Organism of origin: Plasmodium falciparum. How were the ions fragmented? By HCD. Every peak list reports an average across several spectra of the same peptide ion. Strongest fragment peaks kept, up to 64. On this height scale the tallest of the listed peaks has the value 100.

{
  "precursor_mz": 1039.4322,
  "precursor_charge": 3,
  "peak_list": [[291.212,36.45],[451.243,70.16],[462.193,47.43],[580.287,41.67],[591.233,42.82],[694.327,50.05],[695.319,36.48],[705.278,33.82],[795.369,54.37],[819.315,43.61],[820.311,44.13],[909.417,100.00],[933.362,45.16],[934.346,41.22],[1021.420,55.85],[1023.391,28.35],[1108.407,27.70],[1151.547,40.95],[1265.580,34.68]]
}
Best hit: [+144.1021]-DSDENNNSSSNNNGEENIENTNEC[+57.0215]K[+144.1021]
ID confidence: almost certain, 99%
PTMs: an iTRAQ 4-plex tag on the N-terminus, carbamidomethylation on C24 and an iTRAQ 4-plex tag on K25; Molecular formula: C112[13C]6H186N38[15N]2O57S; Calculated mass: 3115.2748 Da; Matched intensity: 89%; Bond coverage: 13 of 24; Order not shown by the fragments: D1-D3, S8-E16, I18-E19
Marked peaks: 291.212 is y_1, 451.243 is y_2, 462.193 is b_3, 580.287 is y_3, 591.233 is b_4, 694.327 is y_4, 695.319 is y_4 iso1, 705.278 is b_5, 795.369 is y_5, 819.315 is b_6, 820.311 is b_6 iso1, 909.417 is y_6, 933.362 is b_7, 1021.420 is y_7-NH3, 1151.547 is y_8, 1265.580 is y_9